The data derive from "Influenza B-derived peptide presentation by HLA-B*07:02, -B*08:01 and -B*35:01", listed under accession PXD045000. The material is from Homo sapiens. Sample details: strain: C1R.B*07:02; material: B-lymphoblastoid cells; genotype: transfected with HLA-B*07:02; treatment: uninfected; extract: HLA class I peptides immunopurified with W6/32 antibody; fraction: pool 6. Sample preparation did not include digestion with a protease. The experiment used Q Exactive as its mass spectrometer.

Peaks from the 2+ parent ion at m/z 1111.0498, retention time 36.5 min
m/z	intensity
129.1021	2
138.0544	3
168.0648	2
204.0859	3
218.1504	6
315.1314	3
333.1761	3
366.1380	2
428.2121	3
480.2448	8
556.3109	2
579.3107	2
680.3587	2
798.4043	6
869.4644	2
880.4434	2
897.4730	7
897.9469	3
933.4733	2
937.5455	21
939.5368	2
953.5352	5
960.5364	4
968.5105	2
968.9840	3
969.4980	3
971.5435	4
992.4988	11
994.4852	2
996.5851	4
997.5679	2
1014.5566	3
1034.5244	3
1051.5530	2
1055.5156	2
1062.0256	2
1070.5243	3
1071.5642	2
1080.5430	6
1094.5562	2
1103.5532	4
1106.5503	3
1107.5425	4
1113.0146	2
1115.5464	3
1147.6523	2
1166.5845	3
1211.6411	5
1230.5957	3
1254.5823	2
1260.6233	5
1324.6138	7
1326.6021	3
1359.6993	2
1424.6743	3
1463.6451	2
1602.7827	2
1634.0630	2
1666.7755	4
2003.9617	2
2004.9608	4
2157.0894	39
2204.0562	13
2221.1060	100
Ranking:
1) IGDAAKNQVAM(ox)NPTNTVFDAK (prob. 99%)
Modified residues: oxidation on M11
Calculated mass: 2220.0845 Da
Bond coverage: 12 of 20
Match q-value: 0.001
From protein: Heat shock cognate 71 kDa protein (HSPA8, P11142)
Organism: Homo sapiens
Observed mass: 2220.085 Da
Fragment matches:
218.15  y2
333.18  y3
480.24  y4
579.31  y5
680.36  y6
992.50  y9
1106.55  y10
1324.61  y12
428.21  b5
556.31  b6
798.40  b8
897.47  b9
968.51  b10
1115.55  b11
2003.96  b19
129.10  y1-H2O
1260.62  y12-CH4SO
880.44  b9-NH3
1051.55  b11-CH4SO
2004.96  b19 M+1